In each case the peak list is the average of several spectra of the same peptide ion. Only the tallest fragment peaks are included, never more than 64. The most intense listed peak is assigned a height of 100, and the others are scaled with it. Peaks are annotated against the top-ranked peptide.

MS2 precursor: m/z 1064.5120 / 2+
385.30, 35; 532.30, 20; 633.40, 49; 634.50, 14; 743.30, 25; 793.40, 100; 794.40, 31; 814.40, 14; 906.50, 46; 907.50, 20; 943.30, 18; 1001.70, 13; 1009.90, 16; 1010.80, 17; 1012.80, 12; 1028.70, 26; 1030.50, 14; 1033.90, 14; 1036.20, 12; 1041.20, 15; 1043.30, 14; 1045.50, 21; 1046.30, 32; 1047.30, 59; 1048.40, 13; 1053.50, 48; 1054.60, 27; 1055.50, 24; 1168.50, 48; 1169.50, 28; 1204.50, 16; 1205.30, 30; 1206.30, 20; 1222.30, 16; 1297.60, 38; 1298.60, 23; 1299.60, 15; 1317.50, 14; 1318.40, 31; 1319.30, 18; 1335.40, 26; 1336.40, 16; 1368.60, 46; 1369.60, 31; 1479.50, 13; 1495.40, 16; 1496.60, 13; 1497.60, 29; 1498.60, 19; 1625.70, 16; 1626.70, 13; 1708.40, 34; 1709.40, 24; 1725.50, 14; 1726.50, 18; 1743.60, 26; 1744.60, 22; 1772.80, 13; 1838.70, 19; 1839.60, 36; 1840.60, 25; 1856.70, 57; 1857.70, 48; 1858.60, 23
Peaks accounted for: [(385.30, "y3"), (532.30, "y4"), (633.40, "y5"), (793.40, "y6"), (906.50, "y7"), (1053.50, "y8"), (1168.50, "y9"), (1297.60, "y10"), (1368.60, "y11"), (1497.60, "y12"), (1625.70, "y13"), (1772.80, "y14"), (1222.30, "b10"), (1335.40, "b11"), (1495.40, "b12"), (1743.60, "b14"), (1856.70, "b15"), (743.30, "b6-NH3"), (814.40, "b7-NH3"), (1204.50, "b10-H2O"), (1317.50, "b11-H2O"), (1838.70, "b15-H2O"), (943.30, "b8-NH3 or y15^2"), (634.50, "y5 13C"), (794.40, "y6 13C"), (907.50, "y7 13C"), (1054.60, "y8 13C"), (1169.50, "y9 13C"), (1298.60, "y10 13C"), (1336.40, "b11 13C"), (1369.60, "y11 13C"), (1496.60, "b12 13C"), (1498.60, "y12 13C"), (1626.70, "y13 13C"), (1744.60, "b14 13C"), (1857.70, "b15 13C")]
Putative peptide: QNLFQEAEDFLC(+57.02)TFLPR - 0.99
Theoretical neutral mass: 2127.0095 Da
Bonds covered: 13 of 16
Protein match: Proteasome activator complex subunit 2 (Psme2, Q63798)
Position in protein: 22-38
Order not shown by the fragments: Q1-L3, P16-R17

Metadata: This sample is of Rattus norvegicus origin. Fragmentation type: CID. Fragment tolerance: 0.5 m/z.